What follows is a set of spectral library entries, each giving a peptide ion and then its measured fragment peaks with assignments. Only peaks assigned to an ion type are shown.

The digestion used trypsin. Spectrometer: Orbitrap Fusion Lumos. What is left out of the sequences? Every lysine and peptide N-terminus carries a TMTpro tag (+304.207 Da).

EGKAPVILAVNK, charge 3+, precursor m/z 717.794
305.2137 628 intact tag
406.2608 232 a1
434.2563 195 b1
451.3189 999 y1
462.2981 133 b3++
497.8112 327 b4++
546.3376 158 b5++
565.3610 596 y2
579.3768 233 y8++
595.8730 874 b6++
652.4146 674 b7++
664.4316 389 y3
708.9586 558 b8++
735.4673 469 y4
744.4729 483 b9++
848.5480 175 y5
Confidence: 99%

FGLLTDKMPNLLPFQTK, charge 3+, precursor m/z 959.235
245.1277 33 int PF
305.2133 111 intact tag
325.1857 76 int PNL
373.1834 29 int PFQ
424.2853 33 a1
451.3180 187 y1
452.2814 116 b1
509.3029 79 b2
552.3657 237 y2
564.3482 20 int KM
594.3900 59 a3
622.3853 99 b3
663.3997 61 y3-NH3
680.4229 125 y3
692.4277 252 b7++
735.4716 84 b4
757.9454 373 b8++
827.4923 85 y4
836.5197 46 b5
863.4918 311 b10++
906.5378 212 y5-H2O
920.0367 294 b11++
924.5434 999 y5
951.5429 204 b6
976.5759 292 b12++
1037.6289 129 y6
1150.7168 32 y7
1514.8855 77 b8
1725.9757 27 b10
1839.0770 29 b11
1952.1450 30 b12
Confidence: 99%

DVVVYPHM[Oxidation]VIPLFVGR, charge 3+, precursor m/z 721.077
110.0710 305 imm(H)
120.0807 78 imm(F)
136.0754 303 imm(Y)
207.1235 134 int PH-CO
211.1443 35 int IP
235.1185 277 int PH
305.2141 37 intact tag
358.2121 94 int PLF
382.1541 74 int PHM[Oxidation]
420.2414 207 b1
478.2760 42 y4
481.2243 38 int PHM[Oxidation]V
491.3149 39 a2
519.3081 279 b2
557.8137 315 b7++
560.8329 130 y10-CH4SO++
592.8334 122 y10++
618.3780 752 b3
631.3318 165 b8++
680.8627 109 b9++
688.4118 727 y6
717.4461 999 b4
737.4061 59 b10++
801.4965 232 y7
852.5080 108 a5
880.5081 652 b5
900.5640 348 y8
983.6016 447 y9-CH4SO
1047.5984 132 y9
1120.6584 175 y10-CH4SO
1217.7133 270 y11-CH4SO
1281.7075 59 y11
1282.7140 70 y11 isotope
1380.7709 55 y12-CH4SO
1381.7794 90 y12-CH4SO isotope
Confidence: 99%